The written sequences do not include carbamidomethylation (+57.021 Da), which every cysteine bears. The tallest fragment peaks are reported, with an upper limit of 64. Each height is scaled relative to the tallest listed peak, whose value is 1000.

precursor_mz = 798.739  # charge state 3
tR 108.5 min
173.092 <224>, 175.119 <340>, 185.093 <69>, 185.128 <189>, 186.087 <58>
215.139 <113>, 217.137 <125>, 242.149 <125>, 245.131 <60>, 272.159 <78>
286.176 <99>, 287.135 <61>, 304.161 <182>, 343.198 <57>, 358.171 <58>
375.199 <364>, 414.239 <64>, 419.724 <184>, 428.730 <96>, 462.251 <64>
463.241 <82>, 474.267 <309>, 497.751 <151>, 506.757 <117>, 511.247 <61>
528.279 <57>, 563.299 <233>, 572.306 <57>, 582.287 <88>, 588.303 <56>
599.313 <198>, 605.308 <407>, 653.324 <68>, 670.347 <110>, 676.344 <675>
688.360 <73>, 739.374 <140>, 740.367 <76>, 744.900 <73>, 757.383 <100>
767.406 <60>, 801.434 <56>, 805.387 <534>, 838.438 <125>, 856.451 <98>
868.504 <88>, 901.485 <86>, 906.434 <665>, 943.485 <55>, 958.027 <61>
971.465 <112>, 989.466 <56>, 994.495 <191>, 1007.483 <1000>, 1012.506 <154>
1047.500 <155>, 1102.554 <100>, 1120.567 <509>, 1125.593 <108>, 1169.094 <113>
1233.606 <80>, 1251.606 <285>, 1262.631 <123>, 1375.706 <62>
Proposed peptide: TALQNAASVSSLMLTTEAMVAER, very strong
Calculated monoisotopic mass: 2393.1930 Da
Backbone bonds with an ion: 20 of 22
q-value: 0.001
Observed mass: 2393.195 Da
Marked peaks: 175.119 = y1 +R | 304.161 = y2 +E | 375.199 = y3 +A | 474.267 = y4 +V | 605.308 = y5 +M | 676.344 = y6 +A | 805.387 = y7 +E | 906.434 = y8 +T | 1007.483 = y9 +T | 1120.567 = y10 +L | 1251.606 = y11 +M | 173.092 = b2 +TA | 286.176 = b3 +L | 414.239 = b4 +Q | 528.279 = b5 +N | 599.313 = b6 +A | 670.347 = b7 +A | 757.383 = b8 +S | 856.451 = b9 +V | 943.485 = b10 +S | 287.135 = y2-NH3 | 358.171 = y3-NH3 | 989.466 = y9-H2O | 1102.554 = y10-H2O | 1233.606 = y11-H2O | 511.247 = b5-NH3 | 582.287 = b6-NH3 | 653.324 = b7-NH3 | 739.374 = b8-H2O | 838.438 = b9-H2O | 1012.506 = b11-H2O | 1125.593 = b12-H2O | 185.128 = internal AL | 186.087 = internal NA | 215.139 = internal LT | 217.137 = internal LM-CO | 242.149 = internal LQ | 245.131 = internal LM

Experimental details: The material is from Myxococcus xanthus DK 1622. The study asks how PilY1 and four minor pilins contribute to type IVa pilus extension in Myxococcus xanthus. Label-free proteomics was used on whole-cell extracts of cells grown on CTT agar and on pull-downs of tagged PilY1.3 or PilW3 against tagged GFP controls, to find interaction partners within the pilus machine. Sample conditions: strain: DK1622 derivative. Proteins were subjected to digestion with trypsin. Measured on Q Exactive.